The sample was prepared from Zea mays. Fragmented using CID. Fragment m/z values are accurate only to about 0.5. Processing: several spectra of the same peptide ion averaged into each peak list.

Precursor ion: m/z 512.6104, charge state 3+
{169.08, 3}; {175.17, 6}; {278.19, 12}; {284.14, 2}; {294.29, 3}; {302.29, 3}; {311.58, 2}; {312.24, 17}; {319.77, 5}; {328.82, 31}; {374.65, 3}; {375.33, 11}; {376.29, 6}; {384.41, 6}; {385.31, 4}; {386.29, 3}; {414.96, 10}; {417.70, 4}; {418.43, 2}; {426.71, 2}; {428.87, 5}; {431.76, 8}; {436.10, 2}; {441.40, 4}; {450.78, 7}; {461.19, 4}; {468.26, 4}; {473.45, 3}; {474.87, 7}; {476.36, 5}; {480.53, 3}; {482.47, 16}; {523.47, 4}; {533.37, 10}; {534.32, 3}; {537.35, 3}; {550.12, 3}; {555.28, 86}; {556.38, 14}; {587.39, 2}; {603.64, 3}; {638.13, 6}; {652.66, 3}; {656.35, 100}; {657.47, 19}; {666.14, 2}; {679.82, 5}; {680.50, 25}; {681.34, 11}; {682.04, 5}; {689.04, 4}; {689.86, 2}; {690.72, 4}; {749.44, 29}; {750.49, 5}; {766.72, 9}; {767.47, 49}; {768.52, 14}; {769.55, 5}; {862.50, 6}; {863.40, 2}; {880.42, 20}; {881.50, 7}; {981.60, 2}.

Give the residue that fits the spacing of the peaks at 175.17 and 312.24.
The two peaks differ by 137.07; this matches histidine (H), residue mass 137.06.

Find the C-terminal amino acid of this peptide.
Arginine, i.e. R.

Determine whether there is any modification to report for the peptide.
Yes. Mods: a TMT 6/10/11-plex tag on the N-terminus.

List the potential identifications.
#1 [TMT6plex]-VFGFSITGGEHR: 0.99

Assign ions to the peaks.
y6 (656.35), y5 (555.28), b5 (767.47), y6²⁺ (328.82), b5-H2O (749.44), b4 (680.50), b6 (880.42), y6 13C (657.47), y2 (312.24), b7-H2O²⁺ (482.47), y5 13C (556.38), b5 13C (768.52), y5²⁺ (278.19), b3 (533.37), b6-H2O²⁺ (431.76), b6 13C (881.50), b6-H2O (862.50), y1 (175.17), b5-H2O 13C (750.49), y8²⁺ (428.87), b2 (476.36), b3 13C (534.32), y5-H2O (537.35), b7 (981.60), b6-H2O 13C (863.40)

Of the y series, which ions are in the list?
y1, y2, y5, y6 and y8.

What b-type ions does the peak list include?
b2, b3, b4, b5, b6 and b7.